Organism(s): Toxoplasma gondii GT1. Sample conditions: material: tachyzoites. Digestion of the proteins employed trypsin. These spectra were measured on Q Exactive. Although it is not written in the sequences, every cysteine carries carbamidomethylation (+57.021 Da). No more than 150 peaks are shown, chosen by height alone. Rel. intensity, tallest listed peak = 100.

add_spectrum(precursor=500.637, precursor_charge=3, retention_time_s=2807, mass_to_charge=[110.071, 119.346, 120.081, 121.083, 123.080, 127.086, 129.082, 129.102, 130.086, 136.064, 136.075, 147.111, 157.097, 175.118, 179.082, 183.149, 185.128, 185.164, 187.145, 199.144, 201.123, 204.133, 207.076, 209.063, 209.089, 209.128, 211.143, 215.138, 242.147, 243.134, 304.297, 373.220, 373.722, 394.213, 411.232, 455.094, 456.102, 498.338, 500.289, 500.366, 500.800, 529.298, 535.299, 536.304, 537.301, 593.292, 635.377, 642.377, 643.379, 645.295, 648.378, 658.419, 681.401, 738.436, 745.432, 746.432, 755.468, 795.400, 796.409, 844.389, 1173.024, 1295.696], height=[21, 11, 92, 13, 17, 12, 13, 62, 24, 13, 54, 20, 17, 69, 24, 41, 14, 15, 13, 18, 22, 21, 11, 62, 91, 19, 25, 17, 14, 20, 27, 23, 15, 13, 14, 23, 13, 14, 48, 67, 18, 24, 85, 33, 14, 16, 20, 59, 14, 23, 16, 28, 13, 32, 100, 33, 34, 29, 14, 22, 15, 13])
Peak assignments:
- 175.118: y1+ +R
- 535.299: y4+ +FVN
- 648.378: y5+ +L
- 745.432: y6+ +P
- 373.220: y6++
- 529.298: b5+
- 642.377: b6+ +L
- 755.468: b7+ +L
- 738.436: b7-NH3+
- 120.081: imm F
- 121.083: imm F iso1
- 373.722: y6++ iso1
- 536.304: y4+ iso1
- 643.379: b6+ iso1
- 746.432: y6+ iso1
Best candidate: KAITDLLPLFVNR 99%
Molecular formula: C70H118N18O18
Theoretical neutral mass: 1498.8871 Da
Intensity explained: 36%
Source protein: Poly(A)-specific ribonuclease PARN (TGGT1_233930, S7WCM4)
Residues the ladder does not order: K1-D5, F10-N12